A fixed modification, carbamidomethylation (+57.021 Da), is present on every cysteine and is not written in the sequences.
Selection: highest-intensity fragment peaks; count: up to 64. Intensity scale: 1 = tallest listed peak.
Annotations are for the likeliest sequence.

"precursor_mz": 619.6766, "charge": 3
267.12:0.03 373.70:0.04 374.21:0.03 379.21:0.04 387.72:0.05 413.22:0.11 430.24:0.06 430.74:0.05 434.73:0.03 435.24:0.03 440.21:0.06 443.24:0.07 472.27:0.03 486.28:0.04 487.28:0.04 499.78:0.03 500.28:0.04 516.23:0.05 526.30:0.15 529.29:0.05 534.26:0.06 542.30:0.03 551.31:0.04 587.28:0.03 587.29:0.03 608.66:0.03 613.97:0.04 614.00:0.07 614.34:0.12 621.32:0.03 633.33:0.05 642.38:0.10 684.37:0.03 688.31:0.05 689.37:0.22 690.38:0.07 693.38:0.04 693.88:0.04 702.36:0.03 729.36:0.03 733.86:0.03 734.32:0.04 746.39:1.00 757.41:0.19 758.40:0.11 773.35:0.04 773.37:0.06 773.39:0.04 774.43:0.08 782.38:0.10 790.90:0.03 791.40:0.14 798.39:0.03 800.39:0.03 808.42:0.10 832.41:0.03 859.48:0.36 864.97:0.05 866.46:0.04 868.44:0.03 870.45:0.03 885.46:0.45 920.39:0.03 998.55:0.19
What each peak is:
| m/z | ion |
|---|---|
| 746.39 | y6+ |
| 885.46 | b8+ |
| 859.48 | y7+ |
| 689.37 | y5+ |
| 998.55 | b9+ |
| 757.41 | b7+ |
| 526.30 | y4+ |
| 614.34 | p-NH3+++ M+1 |
| 413.22 | y3+ |
| 808.42 | y14++ |
| 642.38 | b6+ |
| 614.00 | p-NH3+++ |
| 443.24 | b8++ |
| 430.24 | y7++ |
| 864.97 | y15++ |
| 529.29 | b5+ |
| 693.88 | y12++ M+1 |
| 693.38 | y12++ |
| 373.70 | y6++ |
| 379.21 | b7++ |
| 434.73 | b8-NH3++ |
| 542.30 | y9-NH3++ |
| 729.36 | y6-NH3+ |
| 868.44 | b8-NH3+ |
| 684.37 | y12-H2O++ |
| 472.27 | b4+ |
| 499.78 | b9++ |
Best hit: KLTEGIDQLLGYLTHR
Confidence in the match: 99%
Mass error: -4.1 ppm
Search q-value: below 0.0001
Residues the ladder does not order: T3-E4, T14-R16

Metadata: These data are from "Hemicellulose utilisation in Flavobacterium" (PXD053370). Organism of origin: Flavobacterium sp. F52. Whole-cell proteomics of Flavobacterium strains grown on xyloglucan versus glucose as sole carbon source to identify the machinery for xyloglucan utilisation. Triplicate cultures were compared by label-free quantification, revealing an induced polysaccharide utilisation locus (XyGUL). Recorded for this sample: strain: DSM2064 (UW101); material: whole cells; medium: minimal A medium with xyloglucan. Peptides were produced with trypsin as the protease. Instrument of acquisition: Orbitrap Fusion.